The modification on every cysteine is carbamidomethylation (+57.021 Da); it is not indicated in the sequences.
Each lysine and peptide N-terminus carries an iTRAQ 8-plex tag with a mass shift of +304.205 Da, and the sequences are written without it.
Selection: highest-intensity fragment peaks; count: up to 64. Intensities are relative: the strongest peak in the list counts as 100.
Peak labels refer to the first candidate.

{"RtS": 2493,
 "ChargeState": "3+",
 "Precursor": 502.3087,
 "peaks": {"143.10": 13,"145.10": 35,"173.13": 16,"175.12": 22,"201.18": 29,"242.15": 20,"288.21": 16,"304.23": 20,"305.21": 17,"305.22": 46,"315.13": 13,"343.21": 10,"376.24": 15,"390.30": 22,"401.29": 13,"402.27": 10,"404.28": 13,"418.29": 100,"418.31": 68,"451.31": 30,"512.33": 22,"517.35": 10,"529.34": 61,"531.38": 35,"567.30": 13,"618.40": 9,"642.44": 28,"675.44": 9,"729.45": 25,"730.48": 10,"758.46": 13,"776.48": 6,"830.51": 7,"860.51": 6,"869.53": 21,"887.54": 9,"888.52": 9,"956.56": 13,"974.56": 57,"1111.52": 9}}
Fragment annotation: 175.12 y1 +R, 288.21 y2 +L, 401.29 y3 +L, 529.34 y4 +Q, 642.44 y5 +L, 729.45 y6 +S, 830.51 y7 +T, 887.54 y8 +G, 974.56 y9 +S, 418.29 b1 +L, 531.38 b2 +I, 675.44 b4 +SG, 776.48 b5 +T, 512.33 y4-NH3, 869.53 y8-H2O, 956.56 y9-H2O, 758.46 b5-H2O, 390.30 a1, 242.15 int LQ, 305.21 intact tag
Best hit: LISGTSLQLLR 0.99
Modifications: only the fixed ones; Backbone bonds with an ion: 10 of 10; Order not fixed by the main ion series: none

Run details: Organism of origin: Arachis hypogaea. Recorded for this sample: run type: fraction series; material: shell; extract: high-pH reversed-phase peptide fraction; itraq channels: mixed treatment conditions. Proteolysis: trypsin. Spectrometer: TripleTOF 5600.